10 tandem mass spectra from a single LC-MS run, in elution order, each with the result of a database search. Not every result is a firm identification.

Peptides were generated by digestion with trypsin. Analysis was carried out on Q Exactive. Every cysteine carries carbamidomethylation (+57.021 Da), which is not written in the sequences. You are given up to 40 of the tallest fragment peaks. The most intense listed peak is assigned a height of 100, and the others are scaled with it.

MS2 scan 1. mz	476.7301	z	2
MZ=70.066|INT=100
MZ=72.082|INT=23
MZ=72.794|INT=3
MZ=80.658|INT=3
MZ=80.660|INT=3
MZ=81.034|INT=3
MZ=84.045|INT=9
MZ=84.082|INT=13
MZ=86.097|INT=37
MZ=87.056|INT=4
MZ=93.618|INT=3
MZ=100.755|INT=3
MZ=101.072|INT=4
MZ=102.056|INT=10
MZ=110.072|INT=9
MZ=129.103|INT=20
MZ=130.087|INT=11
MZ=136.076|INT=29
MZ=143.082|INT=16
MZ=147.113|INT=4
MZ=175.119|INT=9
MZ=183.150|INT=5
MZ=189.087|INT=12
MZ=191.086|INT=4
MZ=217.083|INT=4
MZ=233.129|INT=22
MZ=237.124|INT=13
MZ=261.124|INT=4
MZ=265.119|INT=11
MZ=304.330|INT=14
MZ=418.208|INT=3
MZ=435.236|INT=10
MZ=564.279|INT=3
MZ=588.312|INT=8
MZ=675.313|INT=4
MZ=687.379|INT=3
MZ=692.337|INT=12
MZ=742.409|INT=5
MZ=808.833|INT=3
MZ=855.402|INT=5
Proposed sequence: PYQEPYR
Assignment confidence: high, 90%
Lower-ranked matches: none
Marked peaks:
MZ=70.066|INT=100 [immonium P]
MZ=72.082|INT=23 [unknown]
MZ=72.794|INT=3 [unknown]
MZ=80.658|INT=3 [unknown]
MZ=80.660|INT=3 [unknown]
MZ=81.034|INT=3 [unknown]
MZ=84.045|INT=9 [immonium E-H2O]
MZ=84.082|INT=13 [unknown]
MZ=86.097|INT=37 [unknown]
MZ=87.056|INT=4 [unknown]
MZ=93.618|INT=3 [unknown]
MZ=100.755|INT=3 [unknown]
MZ=101.072|INT=4 [immonium Q]
MZ=102.056|INT=10 [immonium E]
MZ=110.072|INT=9 [unknown]
MZ=129.103|INT=20 [unknown]
MZ=130.087|INT=11 [unknown]
MZ=136.076|INT=29 [immonium Y]
MZ=143.082|INT=16 [unknown]
MZ=147.113|INT=4 [unknown]
MZ=175.119|INT=9 [y1]
MZ=183.150|INT=5 [unknown]
MZ=189.087|INT=12 [unknown]
MZ=191.086|INT=4 [unknown]
MZ=217.083|INT=4 [unknown]
MZ=233.129|INT=22 [a2]
MZ=237.124|INT=13 [unknown]
MZ=261.124|INT=4 [b2]
MZ=265.119|INT=11 [unknown]
MZ=304.330|INT=14 [unknown]
MZ=418.208|INT=3 [y3-NH3]
MZ=435.236|INT=10 [y3]
MZ=564.279|INT=3 [y4]
MZ=588.312|INT=8 [unknown]
MZ=675.313|INT=4 [y5-NH3]
MZ=687.379|INT=3 [unknown]
MZ=692.337|INT=12 [y5]
MZ=742.409|INT=5 [unknown]
MZ=808.833|INT=3 [unknown]
MZ=855.402|INT=5 [y6]

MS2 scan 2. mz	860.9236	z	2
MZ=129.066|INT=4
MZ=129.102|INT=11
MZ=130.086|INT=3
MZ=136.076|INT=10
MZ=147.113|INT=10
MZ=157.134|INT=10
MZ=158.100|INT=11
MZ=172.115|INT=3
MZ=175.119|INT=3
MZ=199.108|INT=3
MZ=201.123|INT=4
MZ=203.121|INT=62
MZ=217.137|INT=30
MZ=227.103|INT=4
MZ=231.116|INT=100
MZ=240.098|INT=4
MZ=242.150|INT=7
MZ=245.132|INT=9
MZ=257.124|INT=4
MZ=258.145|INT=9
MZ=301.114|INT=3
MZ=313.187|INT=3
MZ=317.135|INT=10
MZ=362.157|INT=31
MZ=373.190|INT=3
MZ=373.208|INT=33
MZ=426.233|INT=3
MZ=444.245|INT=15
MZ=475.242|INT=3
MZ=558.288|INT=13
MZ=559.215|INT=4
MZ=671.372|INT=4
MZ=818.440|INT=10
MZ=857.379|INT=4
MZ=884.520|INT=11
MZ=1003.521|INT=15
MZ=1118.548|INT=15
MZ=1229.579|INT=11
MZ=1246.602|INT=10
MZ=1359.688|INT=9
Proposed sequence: MVMIQDGQFLNAPEK
Assignment confidence: very high, 99%
Lower-ranked matches: none
Marked peaks:
MZ=129.066|INT=4 [unknown]
MZ=129.102|INT=11 [y1-H2O]
MZ=130.086|INT=3 [y1-NH3]
MZ=136.076|INT=10 [unknown]
MZ=147.113|INT=10 [y1]
MZ=157.134|INT=10 [unknown]
MZ=158.100|INT=11 [unknown]
MZ=172.115|INT=3 [unknown]
MZ=175.119|INT=3 [unknown]
MZ=199.108|INT=3 [int. PE-CO]
MZ=201.123|INT=4 [unknown]
MZ=203.121|INT=62 [a2]
MZ=217.137|INT=30 [int. MI-CO]
MZ=227.103|INT=4 [int. PE]
MZ=231.116|INT=100 [b2]
MZ=240.098|INT=4 [unknown]
MZ=242.150|INT=7 [int. IQ]
MZ=245.132|INT=9 [int. MI]
MZ=257.124|INT=4 [unknown]
MZ=258.145|INT=9 [y2-H2O]
MZ=301.114|INT=3 [int. QDG]
MZ=313.187|INT=3 [unknown]
MZ=317.135|INT=10 [unknown]
MZ=362.157|INT=31 [b3]
MZ=373.190|INT=3 [int. MIQ]
MZ=373.208|INT=33 [y3]
MZ=426.233|INT=3 [y4-H2O]
MZ=444.245|INT=15 [y4]
MZ=475.242|INT=3 [b4]
MZ=558.288|INT=13 [y5]
MZ=559.215|INT=4 [unknown]
MZ=671.372|INT=4 [y6]
MZ=818.440|INT=10 [y7]
MZ=857.379|INT=4 [unknown]
MZ=884.520|INT=11 [unknown]
MZ=1003.521|INT=15 [y9]
MZ=1118.548|INT=15 [y10]
MZ=1229.579|INT=11 [y11-NH3]
MZ=1246.602|INT=10 [y11]
MZ=1359.688|INT=9 [y12]

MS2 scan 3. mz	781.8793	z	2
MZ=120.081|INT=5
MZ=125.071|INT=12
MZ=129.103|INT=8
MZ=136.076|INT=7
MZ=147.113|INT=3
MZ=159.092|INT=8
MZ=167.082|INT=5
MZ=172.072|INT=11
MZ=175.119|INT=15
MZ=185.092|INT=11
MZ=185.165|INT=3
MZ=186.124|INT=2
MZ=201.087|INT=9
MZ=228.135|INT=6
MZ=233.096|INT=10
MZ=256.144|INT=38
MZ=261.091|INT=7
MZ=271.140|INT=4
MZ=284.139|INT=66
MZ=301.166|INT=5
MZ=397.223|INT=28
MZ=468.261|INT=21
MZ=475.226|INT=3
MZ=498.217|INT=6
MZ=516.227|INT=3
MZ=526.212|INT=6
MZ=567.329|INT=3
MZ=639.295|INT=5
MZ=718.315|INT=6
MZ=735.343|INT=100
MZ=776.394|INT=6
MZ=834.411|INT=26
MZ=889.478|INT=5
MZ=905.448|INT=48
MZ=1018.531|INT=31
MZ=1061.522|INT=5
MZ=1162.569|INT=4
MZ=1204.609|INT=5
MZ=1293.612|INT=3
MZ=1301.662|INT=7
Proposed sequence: EMPWLAVPYGNER with an M+1 precursor
Assignment confidence: very high, 99%
Lower-ranked matches: none
Marked peaks:
MZ=120.081|INT=5 [unknown]
MZ=125.071|INT=12 [unknown]
MZ=129.103|INT=8 [unknown]
MZ=136.076|INT=7 [immonium Y]
MZ=147.113|INT=3 [unknown]
MZ=159.092|INT=8 [immonium W]
MZ=167.082|INT=5 [unknown]
MZ=172.072|INT=11 [int. GN]
MZ=175.119|INT=15 [y1]
MZ=185.092|INT=11 [unknown]
MZ=185.165|INT=3 [unknown]
MZ=186.124|INT=2 [unknown]
MZ=201.087|INT=9 [unknown]
MZ=228.135|INT=6 [unknown]
MZ=233.096|INT=10 [a2]
MZ=256.144|INT=38 [int. PW-CO]
MZ=261.091|INT=7 [b2]
MZ=271.140|INT=4 [unknown]
MZ=284.139|INT=66 [int. PW]
MZ=301.166|INT=5 [unknown]
MZ=397.223|INT=28 [int. PWL]
MZ=468.261|INT=21 [int. PWLA]
MZ=475.226|INT=3 [y4]
MZ=498.217|INT=6 [unknown]
MZ=516.227|INT=3 [unknown]
MZ=526.212|INT=6 [b4-H2O]
MZ=567.329|INT=3 [int. PWLAV]
MZ=639.295|INT=5 [b5-H2O]
MZ=718.315|INT=6 [y6-NH3]
MZ=735.343|INT=100 [y6]
MZ=776.394|INT=6 [unknown]
MZ=834.411|INT=26 [y7]
MZ=889.478|INT=5 [unknown]
MZ=905.448|INT=48 [y8]
MZ=1018.531|INT=31 [y9]
MZ=1061.522|INT=5 [unknown]
MZ=1162.569|INT=4 [unknown]
MZ=1204.609|INT=5 [y10]
MZ=1293.612|INT=3 [unknown]
MZ=1301.662|INT=7 [y11]

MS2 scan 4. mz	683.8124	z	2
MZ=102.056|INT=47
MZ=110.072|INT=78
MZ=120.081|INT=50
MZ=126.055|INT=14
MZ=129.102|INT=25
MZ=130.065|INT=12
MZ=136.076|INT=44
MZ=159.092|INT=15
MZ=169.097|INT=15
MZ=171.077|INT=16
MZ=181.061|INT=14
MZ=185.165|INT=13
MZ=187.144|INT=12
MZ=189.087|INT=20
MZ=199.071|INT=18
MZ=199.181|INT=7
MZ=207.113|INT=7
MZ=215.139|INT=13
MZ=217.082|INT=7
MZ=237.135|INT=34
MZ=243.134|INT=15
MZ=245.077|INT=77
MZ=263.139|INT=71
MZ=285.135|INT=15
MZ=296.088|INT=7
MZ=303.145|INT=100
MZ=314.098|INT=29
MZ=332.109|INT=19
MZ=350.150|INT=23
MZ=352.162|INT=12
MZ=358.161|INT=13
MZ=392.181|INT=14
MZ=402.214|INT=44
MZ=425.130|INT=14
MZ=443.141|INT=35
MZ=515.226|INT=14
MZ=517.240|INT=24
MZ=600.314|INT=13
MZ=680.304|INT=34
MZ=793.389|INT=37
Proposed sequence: ESDELLYDVHF
Assignment confidence: very high, 99%
Lower-ranked matches: none
Marked peaks:
MZ=102.056|INT=47 [a1]
MZ=110.072|INT=78 [immonium H]
MZ=120.081|INT=50 [immonium F]
MZ=126.055|INT=14 [unknown]
MZ=129.102|INT=25 [unknown]
MZ=130.065|INT=12 [unknown]
MZ=136.076|INT=44 [immonium Y]
MZ=159.092|INT=15 [unknown]
MZ=169.097|INT=15 [unknown]
MZ=171.077|INT=16 [unknown]
MZ=181.061|INT=14 [unknown]
MZ=185.165|INT=13 [unknown]
MZ=187.144|INT=12 [unknown]
MZ=189.087|INT=20 [a2]
MZ=199.071|INT=18 [b2-H2O]
MZ=199.181|INT=7 [unknown]
MZ=207.113|INT=7 [unknown]
MZ=215.139|INT=13 [int. EL-CO]
MZ=217.082|INT=7 [b2]
MZ=237.135|INT=34 [int. VH]
MZ=243.134|INT=15 [int. EL]
MZ=245.077|INT=77 [int. DE]
MZ=263.139|INT=71 [unknown]
MZ=285.135|INT=15 [y2-H2O]
MZ=296.088|INT=7 [unknown]
MZ=303.145|INT=100 [y2]
MZ=314.098|INT=29 [b3-H2O]
MZ=332.109|INT=19 [b3]
MZ=350.150|INT=23 [unknown]
MZ=352.162|INT=12 [int. DVH]
MZ=358.161|INT=13 [int. DEL]
MZ=392.181|INT=14 [int. LYD]
MZ=402.214|INT=44 [y3]
MZ=425.130|INT=14 [unknown]
MZ=443.141|INT=35 [b4-H2O]
MZ=515.226|INT=14 [int. YDVH]
MZ=517.240|INT=24 [y4]
MZ=600.314|INT=13 [unknown]
MZ=680.304|INT=34 [y5]
MZ=793.389|INT=37 [y6]

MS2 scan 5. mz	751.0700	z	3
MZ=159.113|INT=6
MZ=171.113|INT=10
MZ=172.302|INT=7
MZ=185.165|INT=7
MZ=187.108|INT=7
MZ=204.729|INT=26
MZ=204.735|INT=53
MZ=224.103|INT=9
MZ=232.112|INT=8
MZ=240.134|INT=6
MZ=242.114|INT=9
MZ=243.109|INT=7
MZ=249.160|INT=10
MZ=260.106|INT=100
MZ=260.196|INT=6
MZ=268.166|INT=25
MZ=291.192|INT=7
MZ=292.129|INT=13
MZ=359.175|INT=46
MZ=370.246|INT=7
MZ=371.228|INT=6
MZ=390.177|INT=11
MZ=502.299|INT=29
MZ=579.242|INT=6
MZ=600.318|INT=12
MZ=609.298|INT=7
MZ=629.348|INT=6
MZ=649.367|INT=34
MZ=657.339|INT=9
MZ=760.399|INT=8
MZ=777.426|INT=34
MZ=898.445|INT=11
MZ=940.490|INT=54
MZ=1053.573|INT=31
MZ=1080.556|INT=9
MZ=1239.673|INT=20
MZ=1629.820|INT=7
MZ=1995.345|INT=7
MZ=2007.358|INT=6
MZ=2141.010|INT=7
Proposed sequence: VCVIGAGPSGLSVLYQFNQLK with an M+1 precursor
Assignment confidence: very high, 99%
Lower-ranked matches: none
Marked peaks:
MZ=159.113|INT=6 [int. SV-CO]
MZ=171.113|INT=10 [int. IG]
MZ=172.302|INT=7 [unknown]
MZ=185.165|INT=7 [unknown]
MZ=187.108|INT=7 [int. SV]
MZ=204.729|INT=26 [unknown]
MZ=204.735|INT=53 [unknown]
MZ=224.103|INT=9 [int. GPS-H2O]
MZ=232.112|INT=8 [a2]
MZ=240.134|INT=6 [unknown]
MZ=242.114|INT=9 [int. GPS]
MZ=243.109|INT=7 [int. NQ]
MZ=249.160|INT=10 [unknown]
MZ=260.106|INT=100 [b2]
MZ=260.196|INT=6 [y2]
MZ=268.166|INT=25 [unknown]
MZ=291.192|INT=7 [unknown]
MZ=292.129|INT=13 [int. YQ]
MZ=359.175|INT=46 [b3]
MZ=370.246|INT=7 [y3-H2O]
MZ=371.228|INT=6 [y3-NH3]
MZ=390.177|INT=11 [int. QFN]
MZ=502.299|INT=29 [y4]
MZ=579.242|INT=6 [unknown]
MZ=600.318|INT=12 [b6]
MZ=609.298|INT=7 [unknown]
MZ=629.348|INT=6 [a7]
MZ=649.367|INT=34 [y5]
MZ=657.339|INT=9 [b7]
MZ=760.399|INT=8 [y6-NH3]
MZ=777.426|INT=34 [y6]
MZ=898.445|INT=11 [b10]
MZ=940.490|INT=54 [y7]
MZ=1053.573|INT=31 [y8]
MZ=1080.556|INT=9 [b12-H2O]
MZ=1239.673|INT=20 [y10]
MZ=1629.820|INT=7 [unknown]
MZ=1995.345|INT=7 [unknown]
MZ=2007.358|INT=6 [unknown]
MZ=2141.010|INT=7 [unknown]

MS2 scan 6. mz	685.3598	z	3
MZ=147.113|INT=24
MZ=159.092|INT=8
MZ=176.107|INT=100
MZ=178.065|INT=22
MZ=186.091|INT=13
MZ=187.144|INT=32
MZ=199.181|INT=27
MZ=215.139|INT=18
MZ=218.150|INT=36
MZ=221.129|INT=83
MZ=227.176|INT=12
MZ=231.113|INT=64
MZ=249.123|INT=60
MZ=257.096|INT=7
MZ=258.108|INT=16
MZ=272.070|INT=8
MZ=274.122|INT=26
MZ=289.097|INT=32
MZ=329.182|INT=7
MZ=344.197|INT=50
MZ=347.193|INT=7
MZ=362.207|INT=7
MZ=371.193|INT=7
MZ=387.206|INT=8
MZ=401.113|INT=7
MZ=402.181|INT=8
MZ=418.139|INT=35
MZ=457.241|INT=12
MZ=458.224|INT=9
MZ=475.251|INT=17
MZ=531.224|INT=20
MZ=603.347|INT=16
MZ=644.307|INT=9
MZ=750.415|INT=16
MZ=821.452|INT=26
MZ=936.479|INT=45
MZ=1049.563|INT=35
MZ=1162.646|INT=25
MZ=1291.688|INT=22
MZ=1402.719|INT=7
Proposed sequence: FTILCQELLDAFKQE[Methyl]GK
Assignment confidence: low, 45%
Lower-ranked matches: FTILCQELLDAFKQEGK[Methyl] (very low, 5%)
The peaks do not settle the modification site.
Marked peaks (top candidate):
MZ=147.113|INT=24 [y1]
MZ=159.092|INT=8 [unknown]
MZ=176.107|INT=100 [unknown]
MZ=178.065|INT=22 [unknown]
MZ=186.091|INT=13 [unknown]
MZ=187.144|INT=32 [int. TI-CO]
MZ=199.181|INT=27 [int. IL-CO]
MZ=215.139|INT=18 [int. TI]
MZ=218.150|INT=36 [unknown]
MZ=221.129|INT=83 [a2]
MZ=227.176|INT=12 [int. IL]
MZ=231.113|INT=64 [b2-H2O]
MZ=249.123|INT=60 [b2]
MZ=257.096|INT=7 [unknown]
MZ=258.108|INT=16 [int. QE]
MZ=272.070|INT=8 [unknown]
MZ=274.122|INT=26 [int. LC]
MZ=289.097|INT=32 [int. CQ]
MZ=329.182|INT=7 [y3-H2O]
MZ=344.197|INT=50 [b3-H2O]
MZ=347.193|INT=7 [y3]
MZ=362.207|INT=7 [b3]
MZ=371.193|INT=7 [int. QEL]
MZ=387.206|INT=8 [int. ILC]
MZ=401.113|INT=7 [unknown]
MZ=402.181|INT=8 [int. LCQ]
MZ=418.139|INT=35 [int. CQE]
MZ=457.241|INT=12 [y4-H2O]
MZ=458.224|INT=9 [y4-NH3]
MZ=475.251|INT=17 [y4]
MZ=531.224|INT=20 [int. LCQE]
MZ=603.347|INT=16 [y5]
MZ=644.307|INT=9 [unknown]
MZ=750.415|INT=16 [y6]
MZ=821.452|INT=26 [y7]
MZ=936.479|INT=45 [y8]
MZ=1049.563|INT=35 [y9]
MZ=1162.646|INT=25 [y10]
MZ=1291.688|INT=22 [y11]
MZ=1402.719|INT=7 [y12-NH3]

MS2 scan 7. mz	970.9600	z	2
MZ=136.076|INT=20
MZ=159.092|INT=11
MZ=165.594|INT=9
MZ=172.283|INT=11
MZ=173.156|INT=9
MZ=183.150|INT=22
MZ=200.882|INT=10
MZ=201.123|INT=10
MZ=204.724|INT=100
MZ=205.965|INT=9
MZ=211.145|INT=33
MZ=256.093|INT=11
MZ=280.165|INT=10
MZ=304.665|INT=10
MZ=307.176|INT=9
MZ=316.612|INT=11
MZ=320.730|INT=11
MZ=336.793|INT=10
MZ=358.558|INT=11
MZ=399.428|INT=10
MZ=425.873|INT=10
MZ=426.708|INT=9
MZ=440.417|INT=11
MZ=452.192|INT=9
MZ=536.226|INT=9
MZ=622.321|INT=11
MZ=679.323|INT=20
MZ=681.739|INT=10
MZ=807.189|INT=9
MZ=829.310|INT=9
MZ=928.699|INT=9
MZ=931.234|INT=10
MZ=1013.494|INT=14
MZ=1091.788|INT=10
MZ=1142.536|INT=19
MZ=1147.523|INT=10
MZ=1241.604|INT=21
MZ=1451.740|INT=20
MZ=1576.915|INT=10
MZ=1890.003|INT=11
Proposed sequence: not identified

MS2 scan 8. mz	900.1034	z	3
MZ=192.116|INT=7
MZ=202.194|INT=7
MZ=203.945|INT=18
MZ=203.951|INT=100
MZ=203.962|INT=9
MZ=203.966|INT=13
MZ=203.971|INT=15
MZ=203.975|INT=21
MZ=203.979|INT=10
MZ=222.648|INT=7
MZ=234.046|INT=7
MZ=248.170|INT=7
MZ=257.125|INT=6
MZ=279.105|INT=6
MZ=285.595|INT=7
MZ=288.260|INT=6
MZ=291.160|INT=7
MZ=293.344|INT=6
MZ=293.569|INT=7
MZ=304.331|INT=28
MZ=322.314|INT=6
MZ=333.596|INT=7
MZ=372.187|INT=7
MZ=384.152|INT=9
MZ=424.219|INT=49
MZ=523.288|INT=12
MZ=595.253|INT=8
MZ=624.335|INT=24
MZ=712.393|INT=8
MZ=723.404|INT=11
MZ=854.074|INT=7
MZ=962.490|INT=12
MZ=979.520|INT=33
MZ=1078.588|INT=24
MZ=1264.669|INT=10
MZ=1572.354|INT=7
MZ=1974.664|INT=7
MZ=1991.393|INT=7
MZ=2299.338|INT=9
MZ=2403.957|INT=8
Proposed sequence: ASTGMFPNGDTINQWVQQVTVGGYK
Assignment confidence: high, 90%
Lower-ranked matches: none
Marked peaks:
MZ=192.116|INT=7 [unknown]
MZ=202.194|INT=7 [unknown]
MZ=203.945|INT=18 [unknown]
MZ=203.951|INT=100 [unknown]
MZ=203.962|INT=9 [unknown]
MZ=203.966|INT=13 [unknown]
MZ=203.971|INT=15 [unknown]
MZ=203.975|INT=21 [unknown]
MZ=203.979|INT=10 [unknown]
MZ=222.648|INT=7 [unknown]
MZ=234.046|INT=7 [unknown]
MZ=248.170|INT=7 [unknown]
MZ=257.125|INT=6 [unknown]
MZ=279.105|INT=6 [unknown]
MZ=285.595|INT=7 [unknown]
MZ=288.260|INT=6 [unknown]
MZ=291.160|INT=7 [unknown]
MZ=293.344|INT=6 [unknown]
MZ=293.569|INT=7 [unknown]
MZ=304.331|INT=28 [unknown]
MZ=322.314|INT=6 [unknown]
MZ=333.596|INT=7 [unknown]
MZ=372.187|INT=7 [unknown]
MZ=384.152|INT=9 [int. PNGD]
MZ=424.219|INT=49 [y4]
MZ=523.288|INT=12 [y5]
MZ=595.253|INT=8 [b6]
MZ=624.335|INT=24 [y6]
MZ=712.393|INT=8 [unknown]
MZ=723.404|INT=11 [y7]
MZ=854.074|INT=7 [unknown]
MZ=962.490|INT=12 [y9-NH3]
MZ=979.520|INT=33 [y9]
MZ=1078.588|INT=24 [y10]
MZ=1264.669|INT=10 [y11]
MZ=1572.354|INT=7 [unknown]
MZ=1974.664|INT=7 [unknown]
MZ=1991.393|INT=7 [unknown]
MZ=2299.338|INT=9 [unknown]
MZ=2403.957|INT=8 [unknown]

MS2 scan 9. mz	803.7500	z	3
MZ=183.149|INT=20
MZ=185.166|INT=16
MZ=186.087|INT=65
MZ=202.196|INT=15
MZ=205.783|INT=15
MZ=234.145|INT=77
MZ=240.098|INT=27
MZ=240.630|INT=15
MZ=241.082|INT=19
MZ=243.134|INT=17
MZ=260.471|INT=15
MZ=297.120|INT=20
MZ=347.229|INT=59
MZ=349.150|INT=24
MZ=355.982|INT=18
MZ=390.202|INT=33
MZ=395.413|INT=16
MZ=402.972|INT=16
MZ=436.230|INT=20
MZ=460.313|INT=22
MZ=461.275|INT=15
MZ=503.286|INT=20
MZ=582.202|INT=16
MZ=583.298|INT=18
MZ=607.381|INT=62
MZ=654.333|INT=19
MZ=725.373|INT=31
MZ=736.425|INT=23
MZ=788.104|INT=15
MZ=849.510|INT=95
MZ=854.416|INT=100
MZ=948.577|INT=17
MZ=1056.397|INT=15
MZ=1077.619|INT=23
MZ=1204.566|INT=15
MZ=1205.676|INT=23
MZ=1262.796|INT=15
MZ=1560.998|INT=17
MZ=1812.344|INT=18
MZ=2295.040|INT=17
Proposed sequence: NALHFAAEYGQQEVIEFLISK with an M+2 precursor
Assignment confidence: very high, 99%
Lower-ranked matches: none
Marked peaks:
MZ=183.149|INT=20 [unknown]
MZ=185.166|INT=16 [unknown]
MZ=186.087|INT=65 [b2]
MZ=202.196|INT=15 [unknown]
MZ=205.783|INT=15 [unknown]
MZ=234.145|INT=77 [y2]
MZ=240.098|INT=27 [unknown]
MZ=240.630|INT=15 [unknown]
MZ=241.082|INT=19 [unknown]
MZ=243.134|INT=17 [int. IE]
MZ=260.471|INT=15 [unknown]
MZ=297.120|INT=20 [unknown]
MZ=347.229|INT=59 [y3]
MZ=349.150|INT=24 [int. YGQ]
MZ=355.982|INT=18 [unknown]
MZ=390.202|INT=33 [int. IEF]
MZ=395.413|INT=16 [unknown]
MZ=402.972|INT=16 [unknown]
MZ=436.230|INT=20 [b4]
MZ=460.313|INT=22 [y4]
MZ=461.275|INT=15 [int. FLIS]
MZ=503.286|INT=20 [int. IEFL]
MZ=582.202|INT=16 [unknown]
MZ=583.298|INT=18 [b5]
MZ=607.381|INT=62 [y5]
MZ=654.333|INT=19 [b6]
MZ=725.373|INT=31 [b7]
MZ=736.425|INT=23 [y6]
MZ=788.104|INT=15 [unknown]
MZ=849.510|INT=95 [y7]
MZ=854.416|INT=100 [b8]
MZ=948.577|INT=17 [y8]
MZ=1056.397|INT=15 [unknown]
MZ=1077.619|INT=23 [y9]
MZ=1204.566|INT=15 [unknown]
MZ=1205.676|INT=23 [y10]
MZ=1262.796|INT=15 [unknown]
MZ=1560.998|INT=17 [unknown]
MZ=1812.344|INT=18 [unknown]
MZ=2295.040|INT=17 [unknown]

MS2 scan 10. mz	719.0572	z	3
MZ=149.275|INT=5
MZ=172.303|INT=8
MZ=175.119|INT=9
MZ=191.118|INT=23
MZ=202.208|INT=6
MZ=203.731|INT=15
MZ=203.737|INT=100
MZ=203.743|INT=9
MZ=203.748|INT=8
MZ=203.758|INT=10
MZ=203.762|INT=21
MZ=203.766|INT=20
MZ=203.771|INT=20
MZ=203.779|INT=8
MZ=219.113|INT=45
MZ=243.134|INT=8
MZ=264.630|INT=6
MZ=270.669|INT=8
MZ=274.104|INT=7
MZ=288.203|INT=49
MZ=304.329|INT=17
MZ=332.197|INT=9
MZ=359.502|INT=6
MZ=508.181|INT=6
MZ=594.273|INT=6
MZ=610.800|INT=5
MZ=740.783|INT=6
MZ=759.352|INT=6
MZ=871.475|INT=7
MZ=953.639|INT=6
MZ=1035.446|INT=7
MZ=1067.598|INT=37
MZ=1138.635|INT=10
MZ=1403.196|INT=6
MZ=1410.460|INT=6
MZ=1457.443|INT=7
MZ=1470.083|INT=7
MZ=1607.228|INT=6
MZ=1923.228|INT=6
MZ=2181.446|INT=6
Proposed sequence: FALEGLSEGLAPVLAHFN[Deamidated]IR
Assignment confidence: high, 90%
Lower-ranked matches: none
Marked peaks:
MZ=149.275|INT=5 [unknown]
MZ=172.303|INT=8 [unknown]
MZ=175.119|INT=9 [y1]
MZ=191.118|INT=23 [a2]
MZ=202.208|INT=6 [unknown]
MZ=203.731|INT=15 [unknown]
MZ=203.737|INT=100 [unknown]
MZ=203.743|INT=9 [unknown]
MZ=203.748|INT=8 [unknown]
MZ=203.758|INT=10 [unknown]
MZ=203.762|INT=21 [unknown]
MZ=203.766|INT=20 [unknown]
MZ=203.771|INT=20 [unknown]
MZ=203.779|INT=8 [unknown]
MZ=219.113|INT=45 [b2]
MZ=243.134|INT=8 [unknown]
MZ=264.630|INT=6 [unknown]
MZ=270.669|INT=8 [unknown]
MZ=274.104|INT=7 [int. SEG]
MZ=288.203|INT=49 [y2]
MZ=304.329|INT=17 [unknown]
MZ=332.197|INT=9 [b3]
MZ=359.502|INT=6 [unknown]
MZ=508.181|INT=6 [unknown]
MZ=594.273|INT=6 [unknown]
MZ=610.800|INT=5 [unknown]
MZ=740.783|INT=6 [unknown]
MZ=759.352|INT=6 [unknown]
MZ=871.475|INT=7 [y7]
MZ=953.639|INT=6 [unknown]
MZ=1035.446|INT=7 [unknown]
MZ=1067.598|INT=37 [y9]
MZ=1138.635|INT=10 [y10]
MZ=1403.196|INT=6 [unknown]
MZ=1410.460|INT=6 [unknown]
MZ=1457.443|INT=7 [unknown]
MZ=1470.083|INT=7 [unknown]
MZ=1607.228|INT=6 [unknown]
MZ=1923.228|INT=6 [unknown]
MZ=2181.446|INT=6 [unknown]